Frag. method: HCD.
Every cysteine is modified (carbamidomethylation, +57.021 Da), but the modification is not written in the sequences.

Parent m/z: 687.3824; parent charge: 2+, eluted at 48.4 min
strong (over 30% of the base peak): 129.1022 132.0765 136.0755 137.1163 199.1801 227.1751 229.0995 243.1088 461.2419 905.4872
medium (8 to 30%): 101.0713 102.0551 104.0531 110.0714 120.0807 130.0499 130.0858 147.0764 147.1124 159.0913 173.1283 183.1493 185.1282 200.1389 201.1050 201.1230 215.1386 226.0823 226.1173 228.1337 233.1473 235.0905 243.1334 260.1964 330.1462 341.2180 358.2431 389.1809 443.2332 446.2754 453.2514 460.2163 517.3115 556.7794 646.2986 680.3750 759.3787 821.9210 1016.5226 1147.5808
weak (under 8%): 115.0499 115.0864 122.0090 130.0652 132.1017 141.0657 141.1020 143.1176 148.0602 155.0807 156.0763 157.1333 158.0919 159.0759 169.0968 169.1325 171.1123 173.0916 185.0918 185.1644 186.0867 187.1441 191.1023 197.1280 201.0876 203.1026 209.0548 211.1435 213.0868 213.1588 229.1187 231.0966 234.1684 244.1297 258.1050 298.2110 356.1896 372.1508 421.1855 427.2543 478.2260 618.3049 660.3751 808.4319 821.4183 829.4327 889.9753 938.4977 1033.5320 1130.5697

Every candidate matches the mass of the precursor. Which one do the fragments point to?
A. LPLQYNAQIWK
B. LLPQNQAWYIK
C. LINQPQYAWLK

Candidate C. b and y ions that find a matching peak: 3 for A, 6 for B and 11 for C.

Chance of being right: 99%
Ion assignments:
- 101.0713: immonium Q
- 129.1022: y1-H2O
- 130.0858: y1-NH3
- 136.0755: immonium Y
- 147.1124: y1
- 159.0913: immonium W
- 199.1801: a2
- 227.1751: b2
- 260.1964: y2
- 341.2180: b3
- 356.1896: internal INQ
- 389.1809: internal PQY
- 421.1855: internal YAW
- 446.2754: y3
- 453.2514: y7 2+
- 460.2163: internal PQYA
- 517.3115: y4
- 646.2986: internal PQYAW
- 680.3750: y5
- 759.3787: internal PQYAWL
- 808.4319: y6
- 905.4872: y7
- 1016.5226: y8-NH3
- 1130.5697: y9-NH3
- 1147.5808: y9